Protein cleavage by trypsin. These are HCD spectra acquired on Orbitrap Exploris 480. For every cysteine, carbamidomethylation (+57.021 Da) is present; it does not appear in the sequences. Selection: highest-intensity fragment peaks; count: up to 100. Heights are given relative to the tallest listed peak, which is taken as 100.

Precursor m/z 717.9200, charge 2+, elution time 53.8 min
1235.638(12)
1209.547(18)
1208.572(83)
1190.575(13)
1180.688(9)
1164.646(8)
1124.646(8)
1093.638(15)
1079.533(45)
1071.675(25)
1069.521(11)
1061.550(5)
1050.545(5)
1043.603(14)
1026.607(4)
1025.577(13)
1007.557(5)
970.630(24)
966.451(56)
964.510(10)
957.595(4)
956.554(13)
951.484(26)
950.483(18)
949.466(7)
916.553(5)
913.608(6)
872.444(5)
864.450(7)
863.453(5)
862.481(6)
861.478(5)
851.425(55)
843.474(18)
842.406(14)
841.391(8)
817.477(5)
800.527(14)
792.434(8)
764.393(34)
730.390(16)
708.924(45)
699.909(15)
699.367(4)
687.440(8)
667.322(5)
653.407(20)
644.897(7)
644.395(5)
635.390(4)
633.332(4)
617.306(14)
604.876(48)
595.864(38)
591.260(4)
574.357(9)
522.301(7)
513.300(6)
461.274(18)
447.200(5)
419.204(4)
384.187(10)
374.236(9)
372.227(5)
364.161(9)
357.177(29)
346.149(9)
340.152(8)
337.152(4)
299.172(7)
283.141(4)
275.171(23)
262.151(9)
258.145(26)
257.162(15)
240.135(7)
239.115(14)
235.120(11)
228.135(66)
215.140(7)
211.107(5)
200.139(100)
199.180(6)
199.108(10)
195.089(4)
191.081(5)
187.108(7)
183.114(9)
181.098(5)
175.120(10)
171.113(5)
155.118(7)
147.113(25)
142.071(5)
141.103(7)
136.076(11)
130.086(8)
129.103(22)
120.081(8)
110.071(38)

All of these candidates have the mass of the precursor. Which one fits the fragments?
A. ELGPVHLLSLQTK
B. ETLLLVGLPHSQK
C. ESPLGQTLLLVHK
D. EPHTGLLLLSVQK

D fits best. The b and y ion matches total 3 for A, 3 for B, 2 for C and 14 for D.

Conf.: 0.99
Peaks accounted for: 110.071 imm(H); 129.103 y1-H2O+; 130.086 y1-NH3+; 147.113 y1+; 199.108 a2+; 257.162 y2-H2O+; 258.145 y2-NH3+; 275.171 y2+; 346.149 b3-H2O+; 364.161 b3+; 374.236 y3+; 447.200 b4-H2O+; 461.274 y4+; 522.301 b10-H2O++; 574.357 y5+; 595.864 y11-H2O++; 604.876 y11++; 617.306 b6-H2O+; 644.395 y12-H2O++; 644.897 y12-H2O++ 13C; 653.407 y12++; 687.440 y6+; 708.924 p-H2O++; 730.390 b7-H2O+; 800.527 y7+; 843.474 b8-H2O+; 861.478 b8+; 862.481 b8+ 13C; 913.608 y8+; 956.554 b9-H2O+; 970.630 y9+; 1043.603 b10-H2O+; 1071.675 y10+